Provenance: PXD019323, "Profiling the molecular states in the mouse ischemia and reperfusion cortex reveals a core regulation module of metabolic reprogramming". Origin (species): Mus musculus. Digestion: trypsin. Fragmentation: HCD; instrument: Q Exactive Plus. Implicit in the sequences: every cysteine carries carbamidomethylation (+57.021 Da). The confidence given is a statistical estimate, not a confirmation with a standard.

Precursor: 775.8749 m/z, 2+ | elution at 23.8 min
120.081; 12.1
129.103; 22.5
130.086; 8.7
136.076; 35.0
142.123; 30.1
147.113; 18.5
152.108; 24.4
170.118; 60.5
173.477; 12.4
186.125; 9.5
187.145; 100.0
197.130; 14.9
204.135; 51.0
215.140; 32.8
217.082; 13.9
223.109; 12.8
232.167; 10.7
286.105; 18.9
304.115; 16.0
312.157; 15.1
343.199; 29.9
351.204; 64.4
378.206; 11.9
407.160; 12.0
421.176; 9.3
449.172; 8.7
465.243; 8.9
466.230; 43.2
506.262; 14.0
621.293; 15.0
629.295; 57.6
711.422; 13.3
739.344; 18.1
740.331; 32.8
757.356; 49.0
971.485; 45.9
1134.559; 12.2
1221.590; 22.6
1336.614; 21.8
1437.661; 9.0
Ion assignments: 147.113 is y1 | 204.135 is y2 | 351.204 is y3 | 466.230 is y4 | 629.295 is y5 | 757.356 is y6 | 971.485 is y7 | 1134.559 is y8 | 1221.590 is y9 | 1336.614 is y10 | 1437.661 is y11 | 215.140 is b2 | 129.103 is y1-H2O | 130.086 is y1-NH3 | 186.125 is y2-H2O | 739.344 is y6-H2O | 740.331 is y6-NH3 | 197.130 is b2-H2O | 312.157 is b3-H2O | 187.145 is a2 | 217.082 is TD internal | 286.105 is TDS-H2O internal | 304.115 is TDS internal | 343.199 is K(+86.04)Q internal | 378.206 is YK(+86.04) internal | 407.160 is QYD internal | 506.262 is YK(+86.04)Q internal | 621.293 is K(+86.04)QYD internal | 120.081 is imm(F) | 136.076 is imm(Y)
Top candidate: ITDSYK(+86.04)QYDFGK (highly likely)
Formula: C71H103N15O24
Matched intensity: 81%
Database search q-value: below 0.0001
Taxon: Mus musculus
Stretches of unproven order: none